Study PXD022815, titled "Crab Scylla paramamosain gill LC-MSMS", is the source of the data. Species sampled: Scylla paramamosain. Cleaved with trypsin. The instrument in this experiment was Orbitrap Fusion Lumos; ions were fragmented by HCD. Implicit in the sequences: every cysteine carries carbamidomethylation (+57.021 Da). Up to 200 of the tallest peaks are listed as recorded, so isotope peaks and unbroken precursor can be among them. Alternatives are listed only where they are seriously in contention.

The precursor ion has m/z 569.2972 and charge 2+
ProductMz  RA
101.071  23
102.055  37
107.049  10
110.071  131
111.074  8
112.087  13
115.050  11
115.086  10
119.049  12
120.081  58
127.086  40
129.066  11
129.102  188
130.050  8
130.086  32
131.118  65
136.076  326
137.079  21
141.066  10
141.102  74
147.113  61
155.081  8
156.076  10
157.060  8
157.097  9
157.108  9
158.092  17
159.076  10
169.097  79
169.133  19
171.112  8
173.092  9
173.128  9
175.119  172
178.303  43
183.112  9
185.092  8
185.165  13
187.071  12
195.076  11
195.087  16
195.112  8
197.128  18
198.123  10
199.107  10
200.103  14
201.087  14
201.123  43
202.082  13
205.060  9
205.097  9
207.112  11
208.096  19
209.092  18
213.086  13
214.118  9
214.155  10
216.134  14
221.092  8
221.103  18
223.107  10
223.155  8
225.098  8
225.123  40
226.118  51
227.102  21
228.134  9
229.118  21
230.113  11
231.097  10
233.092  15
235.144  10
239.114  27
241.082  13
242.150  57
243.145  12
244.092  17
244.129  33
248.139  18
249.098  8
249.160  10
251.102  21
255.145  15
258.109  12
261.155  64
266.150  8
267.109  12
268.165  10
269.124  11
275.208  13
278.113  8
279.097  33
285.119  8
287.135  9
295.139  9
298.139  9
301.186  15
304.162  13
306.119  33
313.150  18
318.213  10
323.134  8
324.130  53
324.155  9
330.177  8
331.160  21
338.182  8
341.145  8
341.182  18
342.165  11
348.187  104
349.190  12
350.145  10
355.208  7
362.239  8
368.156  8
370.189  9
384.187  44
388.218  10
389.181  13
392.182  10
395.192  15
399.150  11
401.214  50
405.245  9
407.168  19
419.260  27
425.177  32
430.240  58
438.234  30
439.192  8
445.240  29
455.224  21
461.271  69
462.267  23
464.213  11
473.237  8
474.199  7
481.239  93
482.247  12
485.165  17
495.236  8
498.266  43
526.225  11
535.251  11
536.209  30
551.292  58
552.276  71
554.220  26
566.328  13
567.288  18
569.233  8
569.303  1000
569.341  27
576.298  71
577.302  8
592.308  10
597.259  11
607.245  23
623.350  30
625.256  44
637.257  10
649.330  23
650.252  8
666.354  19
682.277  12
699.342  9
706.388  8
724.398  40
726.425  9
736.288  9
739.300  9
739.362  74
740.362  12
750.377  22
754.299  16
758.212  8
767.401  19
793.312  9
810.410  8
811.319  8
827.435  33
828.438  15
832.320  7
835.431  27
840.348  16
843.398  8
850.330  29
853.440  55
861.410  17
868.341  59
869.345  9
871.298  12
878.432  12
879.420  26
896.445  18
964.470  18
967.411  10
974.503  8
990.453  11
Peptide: no peptide assigned